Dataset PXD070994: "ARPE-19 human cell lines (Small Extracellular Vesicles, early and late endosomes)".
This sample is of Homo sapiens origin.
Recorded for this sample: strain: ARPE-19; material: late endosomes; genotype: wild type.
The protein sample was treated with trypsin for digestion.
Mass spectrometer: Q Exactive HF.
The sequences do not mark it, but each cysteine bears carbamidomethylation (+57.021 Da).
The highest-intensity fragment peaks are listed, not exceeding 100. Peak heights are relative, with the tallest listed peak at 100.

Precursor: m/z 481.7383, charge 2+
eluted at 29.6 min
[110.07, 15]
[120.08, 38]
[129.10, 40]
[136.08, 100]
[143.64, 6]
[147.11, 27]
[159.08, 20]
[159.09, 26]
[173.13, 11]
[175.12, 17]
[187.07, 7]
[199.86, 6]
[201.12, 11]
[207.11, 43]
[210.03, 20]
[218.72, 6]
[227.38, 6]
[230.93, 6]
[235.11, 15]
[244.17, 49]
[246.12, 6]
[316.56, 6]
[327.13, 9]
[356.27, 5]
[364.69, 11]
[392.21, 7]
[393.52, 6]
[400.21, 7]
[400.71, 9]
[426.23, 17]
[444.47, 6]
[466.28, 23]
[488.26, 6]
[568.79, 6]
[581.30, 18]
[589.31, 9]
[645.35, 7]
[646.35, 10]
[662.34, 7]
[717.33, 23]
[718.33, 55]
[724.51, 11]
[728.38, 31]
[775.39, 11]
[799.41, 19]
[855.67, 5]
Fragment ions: 175.12 y1; 466.28 y3; 581.30 y4; 728.38 y5; 364.69 y5++; 799.41 y6; 400.21 y6++; 235.11 b2; 207.11 a2; 120.08 imm. F; 136.08 imm. Y
Possible peptides: {"YAFDKYR": "strong"}
Modifications: none | Chemical formula: C46H63N11O12 | Intensity explained: 40% | Precursor neutral mass: 961.462 Da